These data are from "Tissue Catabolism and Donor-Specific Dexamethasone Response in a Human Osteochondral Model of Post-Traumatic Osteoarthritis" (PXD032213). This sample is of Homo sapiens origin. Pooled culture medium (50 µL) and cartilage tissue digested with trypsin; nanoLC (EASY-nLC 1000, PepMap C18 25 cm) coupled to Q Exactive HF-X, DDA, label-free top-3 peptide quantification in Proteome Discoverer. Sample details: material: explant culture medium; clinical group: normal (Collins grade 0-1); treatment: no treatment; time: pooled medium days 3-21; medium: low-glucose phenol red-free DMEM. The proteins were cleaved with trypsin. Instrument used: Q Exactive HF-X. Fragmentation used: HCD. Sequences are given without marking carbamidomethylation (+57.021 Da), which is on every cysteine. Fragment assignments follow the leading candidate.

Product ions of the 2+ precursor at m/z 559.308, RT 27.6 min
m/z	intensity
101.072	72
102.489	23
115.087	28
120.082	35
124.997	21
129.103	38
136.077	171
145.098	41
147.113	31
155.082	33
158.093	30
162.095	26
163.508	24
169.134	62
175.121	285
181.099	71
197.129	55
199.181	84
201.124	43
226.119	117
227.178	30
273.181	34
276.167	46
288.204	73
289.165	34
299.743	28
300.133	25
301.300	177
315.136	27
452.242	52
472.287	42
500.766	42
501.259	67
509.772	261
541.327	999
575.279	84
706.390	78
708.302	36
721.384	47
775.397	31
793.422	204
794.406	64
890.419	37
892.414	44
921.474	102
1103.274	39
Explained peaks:
| m/z | ion |
|---|---|
| 175.121 | y1 |
| 288.204 | y2 |
| 472.287 | y4 |
| 706.390 | y6 |
| 793.422 | y7 |
| 921.474 | y8 |
| 509.772 | y9++ |
| 197.129 | b2 |
| 158.093 | y1-NH3 |
| 452.242 | y8-H2O++ |
| 500.766 | y9-H2O++ |
| 501.259 | y9-NH3++ |
| 169.134 | a2 |
| 201.124 | int(SL) |
| 226.119 | int(PQ) |
| 101.072 | imm. Q |
| 120.082 | imm. F |
Peptide: VPQSFSPSLR
How sure: 99%
Other possibilities: none in contention
Modifications: none
Intensity explained: 41%
Bonds covered: 7 of 9
Source protein: Integrin beta-like protein 1 (ITGBL1, O95965)
Position in protein: 24-33
Observed mass: 1116.601 Da
Termini: one end was not made by the enzyme
Residues the ladder does not order: F5-S6, P7-S8